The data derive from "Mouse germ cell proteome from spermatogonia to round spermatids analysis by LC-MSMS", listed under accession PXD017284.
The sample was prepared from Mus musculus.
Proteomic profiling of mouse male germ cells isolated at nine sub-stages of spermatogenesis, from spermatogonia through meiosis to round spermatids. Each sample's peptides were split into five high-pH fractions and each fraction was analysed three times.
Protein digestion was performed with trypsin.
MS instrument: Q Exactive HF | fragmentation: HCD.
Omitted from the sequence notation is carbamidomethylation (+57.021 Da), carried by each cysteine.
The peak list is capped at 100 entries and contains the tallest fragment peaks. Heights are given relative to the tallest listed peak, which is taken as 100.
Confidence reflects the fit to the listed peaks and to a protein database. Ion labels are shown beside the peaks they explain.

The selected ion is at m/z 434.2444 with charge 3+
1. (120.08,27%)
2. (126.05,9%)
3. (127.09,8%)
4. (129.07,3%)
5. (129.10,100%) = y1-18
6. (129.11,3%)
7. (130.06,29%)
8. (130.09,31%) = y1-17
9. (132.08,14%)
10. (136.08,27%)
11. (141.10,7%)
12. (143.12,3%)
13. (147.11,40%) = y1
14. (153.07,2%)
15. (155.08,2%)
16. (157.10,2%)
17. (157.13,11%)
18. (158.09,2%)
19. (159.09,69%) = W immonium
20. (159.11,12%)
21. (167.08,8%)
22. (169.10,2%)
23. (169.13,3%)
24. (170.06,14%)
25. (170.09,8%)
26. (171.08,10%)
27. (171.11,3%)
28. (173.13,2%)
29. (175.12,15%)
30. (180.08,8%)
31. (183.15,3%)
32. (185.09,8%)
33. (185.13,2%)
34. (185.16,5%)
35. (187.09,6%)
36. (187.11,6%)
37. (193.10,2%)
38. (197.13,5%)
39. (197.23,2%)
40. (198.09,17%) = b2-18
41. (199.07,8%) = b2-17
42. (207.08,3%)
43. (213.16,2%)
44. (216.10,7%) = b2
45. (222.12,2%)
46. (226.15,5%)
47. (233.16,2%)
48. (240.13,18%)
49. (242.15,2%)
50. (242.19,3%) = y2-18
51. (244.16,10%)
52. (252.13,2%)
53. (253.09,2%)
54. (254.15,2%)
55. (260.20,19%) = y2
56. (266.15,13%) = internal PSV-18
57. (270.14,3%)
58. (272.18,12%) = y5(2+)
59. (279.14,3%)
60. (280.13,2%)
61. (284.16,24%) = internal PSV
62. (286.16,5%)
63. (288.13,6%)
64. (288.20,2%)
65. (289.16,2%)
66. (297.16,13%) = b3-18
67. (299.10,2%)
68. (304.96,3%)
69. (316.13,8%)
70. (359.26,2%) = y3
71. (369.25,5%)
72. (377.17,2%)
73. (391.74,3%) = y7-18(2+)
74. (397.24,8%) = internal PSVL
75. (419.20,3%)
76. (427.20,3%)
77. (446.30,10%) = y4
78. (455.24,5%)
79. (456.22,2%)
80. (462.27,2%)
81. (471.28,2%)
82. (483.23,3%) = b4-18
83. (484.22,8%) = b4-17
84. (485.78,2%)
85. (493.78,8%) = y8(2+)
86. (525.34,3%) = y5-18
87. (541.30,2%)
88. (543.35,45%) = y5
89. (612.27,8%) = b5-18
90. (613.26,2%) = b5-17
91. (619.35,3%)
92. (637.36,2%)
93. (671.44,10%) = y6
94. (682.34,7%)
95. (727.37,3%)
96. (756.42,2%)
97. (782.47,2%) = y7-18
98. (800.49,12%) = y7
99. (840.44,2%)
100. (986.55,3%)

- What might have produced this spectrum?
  {"QSVWEKPSVLK": "99%"}

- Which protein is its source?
  Pre-mRNA-processing factor 40 homolog B (Prpf40b, Q80W14), residues 117 to 127.

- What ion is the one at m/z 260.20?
  That peak, m/z 260.20, is y2: the last 2 residues (LK), charge 1+.

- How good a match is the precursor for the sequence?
  Against the calculated m/z of 434.2468, the error is -5.6 ppm.